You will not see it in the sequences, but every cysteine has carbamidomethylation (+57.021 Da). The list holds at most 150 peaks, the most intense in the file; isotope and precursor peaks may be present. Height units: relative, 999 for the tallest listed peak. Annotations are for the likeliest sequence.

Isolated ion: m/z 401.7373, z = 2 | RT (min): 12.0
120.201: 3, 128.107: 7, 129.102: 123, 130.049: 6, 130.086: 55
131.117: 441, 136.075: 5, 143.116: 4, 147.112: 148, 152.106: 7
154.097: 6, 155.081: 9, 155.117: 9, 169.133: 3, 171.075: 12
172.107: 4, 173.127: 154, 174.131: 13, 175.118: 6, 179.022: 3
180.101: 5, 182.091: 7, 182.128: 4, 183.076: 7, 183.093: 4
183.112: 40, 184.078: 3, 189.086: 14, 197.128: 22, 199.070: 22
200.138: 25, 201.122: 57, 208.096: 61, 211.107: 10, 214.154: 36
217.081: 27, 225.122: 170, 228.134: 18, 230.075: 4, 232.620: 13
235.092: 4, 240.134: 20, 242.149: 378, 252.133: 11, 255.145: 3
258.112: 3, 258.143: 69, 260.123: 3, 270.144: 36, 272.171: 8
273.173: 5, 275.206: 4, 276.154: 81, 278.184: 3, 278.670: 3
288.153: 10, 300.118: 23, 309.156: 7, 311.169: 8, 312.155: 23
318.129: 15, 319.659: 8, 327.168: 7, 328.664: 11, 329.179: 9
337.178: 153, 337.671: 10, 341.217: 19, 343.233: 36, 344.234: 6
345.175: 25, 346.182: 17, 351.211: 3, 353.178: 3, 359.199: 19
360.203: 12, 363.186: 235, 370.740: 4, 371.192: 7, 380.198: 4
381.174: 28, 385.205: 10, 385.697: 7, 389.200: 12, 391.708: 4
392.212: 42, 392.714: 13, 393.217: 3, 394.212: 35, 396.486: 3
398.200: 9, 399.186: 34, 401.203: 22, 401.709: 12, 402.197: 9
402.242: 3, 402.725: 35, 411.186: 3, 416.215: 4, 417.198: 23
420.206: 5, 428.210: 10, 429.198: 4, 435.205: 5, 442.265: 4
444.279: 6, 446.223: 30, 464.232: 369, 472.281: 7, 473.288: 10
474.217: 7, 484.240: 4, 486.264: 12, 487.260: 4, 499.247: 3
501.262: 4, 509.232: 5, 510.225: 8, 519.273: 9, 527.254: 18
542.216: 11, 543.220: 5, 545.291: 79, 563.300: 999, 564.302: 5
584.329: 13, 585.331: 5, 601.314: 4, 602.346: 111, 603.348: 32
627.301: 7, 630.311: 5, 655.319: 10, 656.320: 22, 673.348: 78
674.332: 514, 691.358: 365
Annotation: 173.13 a2, 147.11 y1, 129.10 y1-H2O, 602.35 y6, 201.12 b2, 130.09 y1-NH3, 183.11 b2-H2O, 270.14 b3-H2O, 343.23 y3, 603.35 y6+i, 584.33 y6-H2O, 174.13 a2+i, 288.15 b3, 344.23 y3+i, 444.28 y4, 585.33 y6-H2O+i, 351.21 y7^2
Best hit: TVSATPVK (highly likely, 90%)
Mass error: +0.5 ppm; Bonds covered: 6 of 7; Protein match: Origin recognition complex subunit 1 (orc-1, Q9XX17); Residues: 11-18; Species: Caenorhabditis elegans; Residues whose order the peaks leave open: P6-V7

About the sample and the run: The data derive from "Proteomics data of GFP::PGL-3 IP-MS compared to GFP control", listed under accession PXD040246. The biological material was derived from Caenorhabditis elegans. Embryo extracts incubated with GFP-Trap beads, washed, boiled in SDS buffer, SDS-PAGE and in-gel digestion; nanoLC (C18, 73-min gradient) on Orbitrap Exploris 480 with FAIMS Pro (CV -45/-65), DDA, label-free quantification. Experimental condition: material: embryos; treatment: heat stress (26 °C); extract: GFP-Trap immunoprecipitation. Digest: trypsin. MS/MS on Orbitrap Exploris 480, fragmentation by HCD.